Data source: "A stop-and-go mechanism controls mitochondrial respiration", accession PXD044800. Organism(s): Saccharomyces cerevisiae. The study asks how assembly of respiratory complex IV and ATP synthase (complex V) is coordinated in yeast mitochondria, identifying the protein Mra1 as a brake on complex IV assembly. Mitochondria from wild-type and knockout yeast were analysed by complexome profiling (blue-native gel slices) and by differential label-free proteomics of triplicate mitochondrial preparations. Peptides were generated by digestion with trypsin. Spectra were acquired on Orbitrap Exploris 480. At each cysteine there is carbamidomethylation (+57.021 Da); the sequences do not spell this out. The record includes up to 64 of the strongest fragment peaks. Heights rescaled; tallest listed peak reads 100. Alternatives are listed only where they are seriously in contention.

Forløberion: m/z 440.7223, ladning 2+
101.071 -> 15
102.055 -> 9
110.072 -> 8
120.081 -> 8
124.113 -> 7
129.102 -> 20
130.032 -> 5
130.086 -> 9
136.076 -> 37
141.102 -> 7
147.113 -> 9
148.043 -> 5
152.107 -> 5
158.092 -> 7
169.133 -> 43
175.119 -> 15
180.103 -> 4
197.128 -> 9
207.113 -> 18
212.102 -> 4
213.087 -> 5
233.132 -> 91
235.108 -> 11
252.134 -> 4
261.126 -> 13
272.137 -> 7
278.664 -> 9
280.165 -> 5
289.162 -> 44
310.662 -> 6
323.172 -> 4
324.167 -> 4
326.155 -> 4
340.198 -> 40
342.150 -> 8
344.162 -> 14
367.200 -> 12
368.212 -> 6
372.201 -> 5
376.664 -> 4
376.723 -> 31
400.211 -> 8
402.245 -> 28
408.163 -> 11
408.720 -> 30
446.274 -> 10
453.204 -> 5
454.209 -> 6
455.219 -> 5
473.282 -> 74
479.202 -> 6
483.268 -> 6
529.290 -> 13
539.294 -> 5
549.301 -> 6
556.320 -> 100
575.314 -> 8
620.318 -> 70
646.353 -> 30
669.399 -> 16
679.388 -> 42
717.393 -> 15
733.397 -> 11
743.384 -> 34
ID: M[+15.9949]IM[+15.9949]ALGGR
Confidence in the match: confident
Chemical formula: C35H65N11O11S2; Precursor error: -0.7 ppm; Share of listed intensity explained: 52%; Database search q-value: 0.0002; Protein match: Mitochondrial inner membrane m-AAA protease component YTA10 (AFG3, P39925); Measured neutral mass: 879.430 Da; Order not fixed by the main ion series: none
Ion assignments:
mz,ion
158.092,y1-NH3
175.119,y1
197.128,b2-CH4SO
233.132,a2
261.126,b2
272.137,y3-NH3
278.664,y6-CH4SO++
289.162,y3
310.662,y6++
344.162,b3-CH4SO
367.200,y7++
402.245,y4
408.163,b3
408.720,parent-CH4SO++
473.282,y5
479.202,b4
556.320,y6-CH4SO
620.318,y6
669.399,y7-CH4SO
733.397,y7